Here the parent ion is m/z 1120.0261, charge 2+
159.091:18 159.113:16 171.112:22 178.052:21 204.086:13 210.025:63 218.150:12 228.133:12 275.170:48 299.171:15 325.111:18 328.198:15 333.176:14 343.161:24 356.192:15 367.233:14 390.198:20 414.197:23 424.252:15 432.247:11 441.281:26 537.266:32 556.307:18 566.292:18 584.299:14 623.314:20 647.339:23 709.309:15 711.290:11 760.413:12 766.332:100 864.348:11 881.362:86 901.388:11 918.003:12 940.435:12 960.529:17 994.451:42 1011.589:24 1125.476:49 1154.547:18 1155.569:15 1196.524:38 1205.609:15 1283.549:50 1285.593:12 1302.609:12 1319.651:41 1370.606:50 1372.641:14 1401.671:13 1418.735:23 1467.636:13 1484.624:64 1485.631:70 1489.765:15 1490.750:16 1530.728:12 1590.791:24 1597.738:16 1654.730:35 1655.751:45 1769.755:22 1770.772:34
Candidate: LSSDDMTAVNNMSLLGSAVDAK
Match probability: 0.90
Modifications: none
Bond coverage: 11 of 21
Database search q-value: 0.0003
Residues whose order the peaks leave open: L1-M6, N11-M12, S13-L14, G16-A18, A21-K22
Matched peaks:
m/z 1319.651: y13
m/z 1590.791: y16
m/z 1418.735: y14
m/z 647.339: y7
m/z 960.529: y10
m/z 1205.609: y12
m/z 1489.765: y15
m/z 333.176: y3
m/z 760.413: y8
m/z 218.150: y2
m/z 432.247: y4

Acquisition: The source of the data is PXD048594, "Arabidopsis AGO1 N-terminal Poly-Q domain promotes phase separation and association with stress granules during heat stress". Species sampled: Arabidopsis thaliana. GFP-trap magnetic IP from ground seedlings, on-bead trypsin digestion, nanoLC-MS/MS on Q Exactive Plus with EASY-nanoLC 1000; Mascot and Proline spectral counts. Sample details: material: seedlings, GFP immunoprecipitate. Peptides were generated by digestion with trypsin. For these measurements the instrument was Q Exactive Plus.